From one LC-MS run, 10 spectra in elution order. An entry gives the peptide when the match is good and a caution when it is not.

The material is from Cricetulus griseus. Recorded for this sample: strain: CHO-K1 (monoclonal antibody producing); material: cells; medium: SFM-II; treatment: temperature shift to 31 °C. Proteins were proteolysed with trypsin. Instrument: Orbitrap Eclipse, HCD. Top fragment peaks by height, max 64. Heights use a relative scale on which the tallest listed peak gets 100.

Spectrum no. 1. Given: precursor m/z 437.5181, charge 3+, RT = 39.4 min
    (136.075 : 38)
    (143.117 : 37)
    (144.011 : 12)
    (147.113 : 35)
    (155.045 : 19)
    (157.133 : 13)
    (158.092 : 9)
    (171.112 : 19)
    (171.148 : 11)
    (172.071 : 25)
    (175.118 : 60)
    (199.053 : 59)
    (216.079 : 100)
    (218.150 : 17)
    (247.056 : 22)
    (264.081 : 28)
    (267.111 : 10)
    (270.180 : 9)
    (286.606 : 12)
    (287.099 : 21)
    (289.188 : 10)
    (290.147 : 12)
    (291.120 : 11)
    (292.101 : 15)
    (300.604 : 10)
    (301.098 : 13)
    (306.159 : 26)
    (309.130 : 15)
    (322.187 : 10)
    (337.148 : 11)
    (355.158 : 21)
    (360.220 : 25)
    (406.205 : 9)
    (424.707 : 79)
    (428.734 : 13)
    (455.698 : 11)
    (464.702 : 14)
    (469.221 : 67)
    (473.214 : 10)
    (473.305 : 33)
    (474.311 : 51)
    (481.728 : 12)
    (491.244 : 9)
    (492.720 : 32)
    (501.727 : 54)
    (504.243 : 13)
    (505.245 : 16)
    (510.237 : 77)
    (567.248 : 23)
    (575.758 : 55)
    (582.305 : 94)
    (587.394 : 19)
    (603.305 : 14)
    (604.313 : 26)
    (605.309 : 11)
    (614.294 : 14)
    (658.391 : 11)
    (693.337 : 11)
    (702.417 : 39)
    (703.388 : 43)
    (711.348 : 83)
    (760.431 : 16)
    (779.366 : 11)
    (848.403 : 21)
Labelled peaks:
m/z 136.075: imm Y
m/z 158.092: y1-NH3
m/z 172.071: internal GN
m/z 175.118: y1
m/z 264.081: a2
m/z 300.604: b5²⁺
m/z 306.159: y2
m/z 309.130: internal GNH
m/z 424.707: y6²⁺
m/z 469.221: y3
m/z 473.214: y7-NH3²⁺
m/z 481.728: y7²⁺
m/z 501.727: y8-NH3²⁺
m/z 510.237: y8²⁺
m/z 567.248: y9-NH3²⁺
m/z 575.758: y9²⁺
m/z 582.305: y4
m/z 693.337: y5-H2O
m/z 711.348: y5
m/z 848.403: y6
Possible identities: {"C[+57.0215]MGNHELYMR": 0.99}
Formula: C53H83N17O16S3; Cleavages seen: 9 of 9; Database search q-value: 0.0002; Cleavage: one end was not made by the enzyme

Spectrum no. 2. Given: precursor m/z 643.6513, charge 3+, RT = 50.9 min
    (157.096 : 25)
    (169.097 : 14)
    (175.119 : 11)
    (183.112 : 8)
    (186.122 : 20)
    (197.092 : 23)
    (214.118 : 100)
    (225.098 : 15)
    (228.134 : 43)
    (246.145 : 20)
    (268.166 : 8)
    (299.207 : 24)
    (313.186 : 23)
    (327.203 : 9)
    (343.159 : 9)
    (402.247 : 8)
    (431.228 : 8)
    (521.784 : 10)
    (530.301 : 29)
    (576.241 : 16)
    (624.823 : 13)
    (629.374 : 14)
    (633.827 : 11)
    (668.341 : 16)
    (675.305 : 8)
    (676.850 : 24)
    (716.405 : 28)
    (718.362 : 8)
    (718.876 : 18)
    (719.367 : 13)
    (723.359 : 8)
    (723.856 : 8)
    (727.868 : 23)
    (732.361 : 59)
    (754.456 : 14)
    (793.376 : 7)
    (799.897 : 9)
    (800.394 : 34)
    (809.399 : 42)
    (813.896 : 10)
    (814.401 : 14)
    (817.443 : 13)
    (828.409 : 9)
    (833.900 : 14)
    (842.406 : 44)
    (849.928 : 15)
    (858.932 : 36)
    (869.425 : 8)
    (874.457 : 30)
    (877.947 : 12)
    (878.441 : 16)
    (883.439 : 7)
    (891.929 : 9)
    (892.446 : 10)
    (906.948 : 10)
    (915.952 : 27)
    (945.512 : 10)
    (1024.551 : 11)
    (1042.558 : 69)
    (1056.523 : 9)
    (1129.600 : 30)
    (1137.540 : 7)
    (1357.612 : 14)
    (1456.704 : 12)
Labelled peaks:
m/z 157.096: b2
m/z 228.134: b3
m/z 246.145: y2
m/z 299.207: a4
m/z 327.203: b4
m/z 343.159: internal GAVD
m/z 668.341: b14²⁺
m/z 723.359: b15-H2O²⁺
m/z 723.856: b15-NH3²⁺
m/z 732.361: b15²⁺
m/z 793.376: y15-NH3²⁺
m/z 813.896: b16²⁺
m/z 814.401: b16²⁺ iso1
m/z 833.900: b17-NH3²⁺
m/z 842.406: b17²⁺
m/z 883.439: b18-NH3²⁺
m/z 891.929: b18²⁺
Possible identities: {"VGAVDADKHQSLGGQYGVQ": 0.90}
Formula: C82H129N25O29; Cleavages seen: 8 of 18; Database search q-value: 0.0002; Cleavage: one end was not made by the enzyme

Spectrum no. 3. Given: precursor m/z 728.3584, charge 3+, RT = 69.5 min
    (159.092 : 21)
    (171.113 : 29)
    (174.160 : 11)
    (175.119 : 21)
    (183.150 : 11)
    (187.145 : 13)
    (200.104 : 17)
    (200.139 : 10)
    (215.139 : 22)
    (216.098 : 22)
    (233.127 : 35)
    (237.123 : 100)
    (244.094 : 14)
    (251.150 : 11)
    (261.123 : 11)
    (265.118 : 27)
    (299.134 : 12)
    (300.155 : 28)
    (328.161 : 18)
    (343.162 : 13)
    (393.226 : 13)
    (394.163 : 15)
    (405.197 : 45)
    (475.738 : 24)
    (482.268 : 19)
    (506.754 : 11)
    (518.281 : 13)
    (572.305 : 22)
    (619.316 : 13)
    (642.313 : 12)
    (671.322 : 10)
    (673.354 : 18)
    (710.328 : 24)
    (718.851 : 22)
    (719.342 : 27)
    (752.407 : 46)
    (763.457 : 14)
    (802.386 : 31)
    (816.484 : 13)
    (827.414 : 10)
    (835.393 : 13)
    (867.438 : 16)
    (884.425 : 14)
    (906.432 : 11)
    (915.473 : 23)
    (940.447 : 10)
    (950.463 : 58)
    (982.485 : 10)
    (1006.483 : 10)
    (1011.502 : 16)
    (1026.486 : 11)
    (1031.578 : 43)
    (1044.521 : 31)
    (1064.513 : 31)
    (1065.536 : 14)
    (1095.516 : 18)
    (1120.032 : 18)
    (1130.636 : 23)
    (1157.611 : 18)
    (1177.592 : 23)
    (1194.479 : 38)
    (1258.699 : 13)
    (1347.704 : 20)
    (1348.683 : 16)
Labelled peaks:
m/z 233.127: y4-NH3²⁺
m/z 237.123: a2
m/z 265.118: b2
m/z 394.163: b3
m/z 475.738: y8²⁺
m/z 482.268: y4
m/z 835.393: y7-H2O
m/z 950.463: y8
m/z 1006.483: b9
m/z 1064.513: y9
m/z 1177.592: y10
m/z 1347.704: y12
Possible identities: {"TYEVN[+0.9840]EVGILNPNEQPTHK": 0.65, "TYEVNEVGILNPNEQPTHK picked at isotope +1": 0.20}
A deamidated peptide is hard to tell from a heavier isotope of the unmodified one.

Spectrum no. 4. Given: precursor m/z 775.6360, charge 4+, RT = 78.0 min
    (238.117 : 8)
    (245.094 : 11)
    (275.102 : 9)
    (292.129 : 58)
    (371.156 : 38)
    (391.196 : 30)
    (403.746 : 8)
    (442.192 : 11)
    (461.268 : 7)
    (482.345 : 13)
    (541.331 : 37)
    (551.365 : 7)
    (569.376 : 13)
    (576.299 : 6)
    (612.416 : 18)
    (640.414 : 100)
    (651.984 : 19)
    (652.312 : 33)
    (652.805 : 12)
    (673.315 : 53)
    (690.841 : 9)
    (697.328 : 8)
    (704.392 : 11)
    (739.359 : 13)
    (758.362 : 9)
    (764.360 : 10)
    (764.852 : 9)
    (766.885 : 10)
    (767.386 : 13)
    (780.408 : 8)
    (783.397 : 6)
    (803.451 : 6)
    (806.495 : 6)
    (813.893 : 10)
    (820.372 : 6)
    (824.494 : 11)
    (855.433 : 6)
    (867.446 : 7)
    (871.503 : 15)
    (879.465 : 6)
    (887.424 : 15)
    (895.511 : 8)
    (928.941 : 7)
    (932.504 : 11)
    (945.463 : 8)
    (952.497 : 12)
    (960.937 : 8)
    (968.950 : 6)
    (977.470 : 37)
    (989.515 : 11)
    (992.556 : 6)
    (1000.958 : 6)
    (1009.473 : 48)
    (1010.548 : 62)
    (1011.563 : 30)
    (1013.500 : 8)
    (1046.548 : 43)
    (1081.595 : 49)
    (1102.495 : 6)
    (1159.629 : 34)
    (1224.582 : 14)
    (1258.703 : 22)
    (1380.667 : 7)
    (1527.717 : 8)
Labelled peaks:
m/z 371.156: internal PSAD
m/z 403.746: b8-H2O²⁺
m/z 442.192: internal PSADA
m/z 461.268: y4
m/z 482.345: b4
m/z 551.365: b5-H2O
m/z 569.376: b5
m/z 576.299: y5
m/z 612.416: a6
m/z 640.414: b6
m/z 673.315: y17³⁺
m/z 739.359: y6
m/z 806.495: b8-H2O
m/z 820.372: y22³⁺
m/z 824.494: b8
m/z 867.446: y7
m/z 960.937: y16²⁺
m/z 992.556: b10-H2O
m/z 1000.958: y17-NH3²⁺
m/z 1009.473: y17²⁺
m/z 1010.548: b10
m/z 1081.595: b11
m/z 1102.495: y19²⁺
m/z 1224.582: y10
Possible identities: {"RVIISAPSADAPMFVMGMNQDKYDNSLK picked at isotope +1": 0.90}
Formula: C134H216N36O42S3; Cleavages seen: 13 of 27; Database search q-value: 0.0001

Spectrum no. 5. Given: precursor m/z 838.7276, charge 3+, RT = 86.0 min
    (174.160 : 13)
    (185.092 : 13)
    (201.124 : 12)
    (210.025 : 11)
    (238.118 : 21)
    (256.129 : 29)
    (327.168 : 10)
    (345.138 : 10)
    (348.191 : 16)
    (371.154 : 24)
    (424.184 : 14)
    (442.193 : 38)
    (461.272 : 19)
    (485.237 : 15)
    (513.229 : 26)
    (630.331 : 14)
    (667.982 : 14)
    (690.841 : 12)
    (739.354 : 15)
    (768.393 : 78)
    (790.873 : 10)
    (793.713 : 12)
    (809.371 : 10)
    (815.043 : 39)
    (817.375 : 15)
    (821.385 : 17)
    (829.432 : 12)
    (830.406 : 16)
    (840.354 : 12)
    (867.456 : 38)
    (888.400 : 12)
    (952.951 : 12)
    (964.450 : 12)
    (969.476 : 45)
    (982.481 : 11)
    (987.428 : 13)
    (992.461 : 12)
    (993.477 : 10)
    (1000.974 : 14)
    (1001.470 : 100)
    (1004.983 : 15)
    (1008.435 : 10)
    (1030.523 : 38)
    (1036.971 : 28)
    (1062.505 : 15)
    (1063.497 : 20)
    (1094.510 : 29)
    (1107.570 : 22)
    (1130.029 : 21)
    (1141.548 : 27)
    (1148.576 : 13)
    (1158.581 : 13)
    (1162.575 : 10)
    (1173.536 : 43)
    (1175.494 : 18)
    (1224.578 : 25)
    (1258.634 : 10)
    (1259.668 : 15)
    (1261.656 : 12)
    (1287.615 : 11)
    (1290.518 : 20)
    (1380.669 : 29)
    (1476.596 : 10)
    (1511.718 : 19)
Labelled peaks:
m/z 185.092: internal PS
m/z 201.124: internal SL
m/z 238.118: b3-H2O
m/z 256.129: b3
m/z 327.168: b4
m/z 345.138: internal SADA
m/z 371.154: internal PSAD
m/z 424.184: b5-H2O
m/z 442.193: b5
m/z 461.272: y4
m/z 485.237: a6
m/z 513.229: b6
m/z 690.841: y12²⁺
m/z 739.354: y6
m/z 815.043: y22³⁺
m/z 867.456: y7
m/z 888.400: b17²⁺
m/z 952.951: y16²⁺
m/z 969.476: y17-CH4SO²⁺
m/z 982.481: y8
m/z 992.461: y17-H2O²⁺
m/z 1001.470: y17²⁺
m/z 1062.505: y19-CH4SO²⁺
m/z 1094.510: y19²⁺
m/z 1130.029: y20²⁺
m/z 1173.536: y21²⁺
m/z 1224.578: y10
m/z 1380.669: y12
m/z 1511.718: y13
Possible identities: {"APSADAPM[+15.9949]FVMGVNQDKYDNSLK": 0.85, "APSADAPMFVM[+15.9949]GVNQDKYDNSLK": 0.15}
The doubt is over which residue is modified.
Formula: C108H168N28O37S2; Cleavages seen: 14 of 22; Cleavage: one end was not made by the enzyme

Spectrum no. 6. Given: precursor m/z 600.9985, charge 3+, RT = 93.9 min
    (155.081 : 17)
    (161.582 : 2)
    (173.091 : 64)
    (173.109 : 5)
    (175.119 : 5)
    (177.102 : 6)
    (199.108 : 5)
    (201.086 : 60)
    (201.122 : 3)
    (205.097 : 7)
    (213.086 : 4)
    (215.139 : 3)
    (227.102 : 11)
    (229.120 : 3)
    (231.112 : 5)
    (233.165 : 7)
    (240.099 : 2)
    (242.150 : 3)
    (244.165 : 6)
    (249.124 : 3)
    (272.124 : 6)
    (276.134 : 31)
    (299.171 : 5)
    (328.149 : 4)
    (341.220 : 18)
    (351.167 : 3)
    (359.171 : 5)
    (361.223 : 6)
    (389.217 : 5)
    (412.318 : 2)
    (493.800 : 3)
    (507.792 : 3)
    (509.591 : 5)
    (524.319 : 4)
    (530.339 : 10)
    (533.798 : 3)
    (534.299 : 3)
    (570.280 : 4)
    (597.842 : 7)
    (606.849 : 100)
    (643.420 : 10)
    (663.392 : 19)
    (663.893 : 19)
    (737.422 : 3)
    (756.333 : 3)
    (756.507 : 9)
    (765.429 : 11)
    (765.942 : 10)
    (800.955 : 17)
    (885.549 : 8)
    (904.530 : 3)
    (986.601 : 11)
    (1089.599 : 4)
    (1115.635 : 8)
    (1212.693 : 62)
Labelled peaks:
m/z 173.091: a2
m/z 177.102: internal GF-CO
m/z 199.108: internal PE-CO
m/z 201.086: b2
m/z 205.097: internal GF
m/z 227.102: internal PE
m/z 272.124: b3
m/z 276.134: internal AGF
m/z 328.149: internal PET
m/z 341.220: internal LLN
m/z 389.217: internal AGFL
m/z 493.800: y8²⁺
m/z 530.339: y4
m/z 597.842: y10-H2O²⁺
m/z 606.849: y10²⁺
m/z 643.420: y5
m/z 663.392: y11²⁺
m/z 663.893: y11²⁺ iso1
m/z 756.507: y6
m/z 765.429: y13²⁺
m/z 800.955: y14²⁺
m/z 885.549: y7
m/z 986.601: y8
m/z 1115.635: y9
m/z 1212.693: y10
Possible identities: {"AEAGFLPETELLNLRK": 0.99}
Formula: C81H133N21O25; Cleavages seen: 10 of 15; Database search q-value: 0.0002; Cleavage: one end was not made by the enzyme

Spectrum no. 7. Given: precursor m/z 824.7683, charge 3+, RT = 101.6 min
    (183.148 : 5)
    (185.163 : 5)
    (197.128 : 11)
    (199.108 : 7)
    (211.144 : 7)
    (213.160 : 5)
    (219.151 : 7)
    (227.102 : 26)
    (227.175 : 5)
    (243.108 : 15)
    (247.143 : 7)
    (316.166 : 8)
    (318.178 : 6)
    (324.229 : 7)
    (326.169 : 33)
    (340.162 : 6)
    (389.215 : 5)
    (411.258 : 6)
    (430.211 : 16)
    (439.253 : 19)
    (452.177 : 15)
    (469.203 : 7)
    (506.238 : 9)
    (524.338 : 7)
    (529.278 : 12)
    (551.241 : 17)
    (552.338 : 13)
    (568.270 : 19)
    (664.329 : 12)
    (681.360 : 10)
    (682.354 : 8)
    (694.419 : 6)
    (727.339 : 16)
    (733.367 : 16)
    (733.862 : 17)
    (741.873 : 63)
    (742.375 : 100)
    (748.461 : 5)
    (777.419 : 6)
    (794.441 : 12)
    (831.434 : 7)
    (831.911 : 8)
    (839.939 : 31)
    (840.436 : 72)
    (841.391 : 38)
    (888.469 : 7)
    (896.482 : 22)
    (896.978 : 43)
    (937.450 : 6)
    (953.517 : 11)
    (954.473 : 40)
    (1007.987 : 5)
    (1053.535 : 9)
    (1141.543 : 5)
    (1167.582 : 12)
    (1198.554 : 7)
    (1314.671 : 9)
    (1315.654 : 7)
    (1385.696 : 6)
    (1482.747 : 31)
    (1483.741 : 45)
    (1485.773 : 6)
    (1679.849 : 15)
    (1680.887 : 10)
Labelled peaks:
m/z 183.148: internal LP-CO
m/z 185.163: internal VI-CO
m/z 197.128: internal PV
m/z 199.108: internal PE-CO
m/z 211.144: internal LP
m/z 213.160: internal VI
m/z 227.102: internal PE
m/z 227.175: internal IL
m/z 243.108: b3
m/z 316.166: internal PAF
m/z 318.178: y3
m/z 324.229: internal ILP
m/z 326.169: internal PEV
m/z 340.162: b4
m/z 389.215: y4
m/z 430.211: internal PAFN
m/z 439.253: internal PEVI
m/z 452.177: b5-NH3
m/z 469.203: b5
m/z 529.278: internal PAFNV
m/z 551.241: b6-NH3
m/z 552.338: internal PEVIL
m/z 568.270: b6
m/z 664.329: b7-NH3
m/z 681.360: b7
m/z 727.339: y8
m/z 733.367: y15-NH3²⁺
m/z 741.873: y15²⁺
m/z 742.375: y15²⁺ iso1
m/z 777.419: b8-NH3
m/z 794.441: b8
m/z 831.434: y17-NH3²⁺
m/z 839.939: y17²⁺
m/z 841.391: y9
m/z 896.482: y18²⁺
m/z 896.978: y18²⁺ iso1
m/z 937.450: y10-NH3
m/z 954.473: y10
m/z 1053.535: y11
m/z 1167.582: y12
m/z 1314.671: y13
m/z 1385.696: y14
m/z 1482.747: y15
m/z 1483.741: y15 iso1
Possible identities: {"AGNPEVILPVPAFNVINGGSHAGNK": 0.99}
Formula: C110H174N32O33; Cleavages seen: 16 of 24; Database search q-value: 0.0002; Cleavage: one end was not made by the enzyme

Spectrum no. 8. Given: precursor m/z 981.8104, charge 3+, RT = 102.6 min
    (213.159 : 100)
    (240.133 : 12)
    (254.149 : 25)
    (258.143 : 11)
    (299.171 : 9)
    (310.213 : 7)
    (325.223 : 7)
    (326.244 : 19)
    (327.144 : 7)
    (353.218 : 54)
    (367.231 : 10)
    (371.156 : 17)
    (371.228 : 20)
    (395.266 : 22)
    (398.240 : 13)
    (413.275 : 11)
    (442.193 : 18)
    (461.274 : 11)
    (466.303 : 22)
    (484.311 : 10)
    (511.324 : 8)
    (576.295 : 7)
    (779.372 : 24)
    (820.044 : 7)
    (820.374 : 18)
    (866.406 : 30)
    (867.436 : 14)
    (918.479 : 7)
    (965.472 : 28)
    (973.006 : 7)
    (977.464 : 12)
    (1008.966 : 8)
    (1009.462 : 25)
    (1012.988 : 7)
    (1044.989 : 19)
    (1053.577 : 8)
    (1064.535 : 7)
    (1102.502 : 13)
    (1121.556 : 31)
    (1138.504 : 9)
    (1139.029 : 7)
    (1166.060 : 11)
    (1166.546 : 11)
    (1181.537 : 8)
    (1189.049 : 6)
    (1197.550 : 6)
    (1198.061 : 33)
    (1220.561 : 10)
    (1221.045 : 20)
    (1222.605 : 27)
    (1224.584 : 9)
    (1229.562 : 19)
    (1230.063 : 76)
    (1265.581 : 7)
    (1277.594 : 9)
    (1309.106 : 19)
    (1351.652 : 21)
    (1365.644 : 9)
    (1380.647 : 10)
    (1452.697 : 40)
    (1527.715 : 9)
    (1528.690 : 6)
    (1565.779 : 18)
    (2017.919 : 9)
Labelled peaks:
m/z 213.159: b2
m/z 326.244: b3
m/z 371.156: internal PSAD
m/z 395.266: b4-H2O
m/z 413.275: b4
m/z 442.193: internal PSADA
m/z 461.274: y4
m/z 466.303: b5-H2O
m/z 484.311: b5
m/z 576.295: y5
m/z 965.472: y8-NH3
m/z 1009.462: y17²⁺
m/z 1044.989: y18²⁺
m/z 1102.502: y19²⁺
m/z 1181.537: y21²⁺
m/z 1221.045: y22-H2O²⁺
m/z 1224.584: y10
m/z 1230.063: y22²⁺
m/z 1265.581: y23²⁺
m/z 1309.106: y24²⁺
m/z 1365.644: y25²⁺
m/z 2017.919: y17
Possible identities: {"VIISAPSADAPMFVMGMNQDKYDNSLK picked at isotope +1": 0.90}
Formula: C128H204N32O41S3; Cleavages seen: 11 of 26; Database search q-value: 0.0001

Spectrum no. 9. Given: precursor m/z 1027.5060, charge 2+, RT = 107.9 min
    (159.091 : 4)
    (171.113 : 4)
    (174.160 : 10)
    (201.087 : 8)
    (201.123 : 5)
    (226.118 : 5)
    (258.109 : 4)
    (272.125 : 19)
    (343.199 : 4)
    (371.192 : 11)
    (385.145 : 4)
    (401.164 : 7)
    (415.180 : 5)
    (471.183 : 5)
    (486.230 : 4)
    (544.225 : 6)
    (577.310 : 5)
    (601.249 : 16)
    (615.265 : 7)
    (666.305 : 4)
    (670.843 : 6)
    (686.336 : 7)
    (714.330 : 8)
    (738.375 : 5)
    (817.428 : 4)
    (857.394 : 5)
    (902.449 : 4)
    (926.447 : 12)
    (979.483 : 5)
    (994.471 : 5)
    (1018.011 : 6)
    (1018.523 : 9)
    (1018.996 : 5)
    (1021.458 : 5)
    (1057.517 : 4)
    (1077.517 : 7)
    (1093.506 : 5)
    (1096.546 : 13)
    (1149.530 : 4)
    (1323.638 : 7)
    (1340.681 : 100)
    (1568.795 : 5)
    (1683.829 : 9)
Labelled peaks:
m/z 171.113: internal AV
m/z 201.087: b2
m/z 272.125: b3
m/z 343.199: a4
m/z 371.192: b4
m/z 401.164: internal AVDD
m/z 415.180: internal EAVD
m/z 601.249: b6
m/z 670.843: y13²⁺
m/z 686.336: a7
m/z 714.330: b7
m/z 738.375: y7
m/z 926.447: y9
m/z 1018.996: precursor-NH3²⁺
m/z 1096.546: y11
m/z 1323.638: y13-NH3
m/z 1340.681: y13
m/z 1568.795: y15
m/z 1683.829: y16
Possible identities: {"AEAVDDIPFGITSNSGVFSK": 0.90}
Formula: C91H140N22O32; Cleavages seen: 9 of 19; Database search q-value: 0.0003; Cleavage: one end was not made by the enzyme

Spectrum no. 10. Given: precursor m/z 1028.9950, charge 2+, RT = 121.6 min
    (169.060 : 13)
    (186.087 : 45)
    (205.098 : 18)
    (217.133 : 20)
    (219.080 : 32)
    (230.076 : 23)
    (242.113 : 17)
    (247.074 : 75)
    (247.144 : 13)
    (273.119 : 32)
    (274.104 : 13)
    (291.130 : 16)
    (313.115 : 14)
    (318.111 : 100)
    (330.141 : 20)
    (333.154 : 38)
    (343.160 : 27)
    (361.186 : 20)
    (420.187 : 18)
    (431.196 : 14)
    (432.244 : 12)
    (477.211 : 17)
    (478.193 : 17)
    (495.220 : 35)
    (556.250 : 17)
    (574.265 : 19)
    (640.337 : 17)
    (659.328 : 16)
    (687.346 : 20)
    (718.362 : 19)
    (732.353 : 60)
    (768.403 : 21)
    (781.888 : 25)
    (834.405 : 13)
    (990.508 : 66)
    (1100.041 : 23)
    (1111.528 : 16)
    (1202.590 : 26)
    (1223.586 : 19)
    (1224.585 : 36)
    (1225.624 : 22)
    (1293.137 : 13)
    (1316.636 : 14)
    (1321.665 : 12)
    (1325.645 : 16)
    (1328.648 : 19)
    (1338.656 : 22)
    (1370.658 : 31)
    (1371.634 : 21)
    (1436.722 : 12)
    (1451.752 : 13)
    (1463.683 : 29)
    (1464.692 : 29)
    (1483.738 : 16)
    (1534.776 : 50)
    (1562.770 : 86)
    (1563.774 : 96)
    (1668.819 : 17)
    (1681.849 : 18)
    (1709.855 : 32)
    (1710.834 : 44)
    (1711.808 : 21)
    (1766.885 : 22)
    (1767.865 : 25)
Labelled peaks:
m/z 242.113: b3
m/z 273.119: y3-H2O
m/z 274.104: y3-NH3
m/z 291.130: y3
m/z 330.141: y4-H2O
m/z 333.154: internal FGQ
m/z 361.186: internal NFV
m/z 420.187: internal FGQS
m/z 477.211: y5-H2O
m/z 478.193: y5-NH3
m/z 495.220: y5
m/z 556.250: b6-H2O
m/z 574.265: b6
m/z 687.346: b7
m/z 732.353: b13²⁺
m/z 781.888: b14²⁺
m/z 834.405: b8
m/z 990.508: b9
m/z 1202.590: b11
m/z 1223.586: y11
m/z 1316.636: b12
m/z 1370.658: y12
m/z 1463.683: b13
m/z 1464.692: b13 iso1
m/z 1483.738: y13
m/z 1534.776: a14
m/z 1562.770: b14
m/z 1563.774: b14 iso1
m/z 1668.819: y15
m/z 1681.849: a15
m/z 1709.855: b15
m/z 1766.885: b16
Possible identities: {"SGPFGQIFRPDNFVFGQSG": 0.99}
Formula: C95H133N25O27; Cleavages seen: 12 of 18; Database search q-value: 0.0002; Cleavage: one end was not made by the enzyme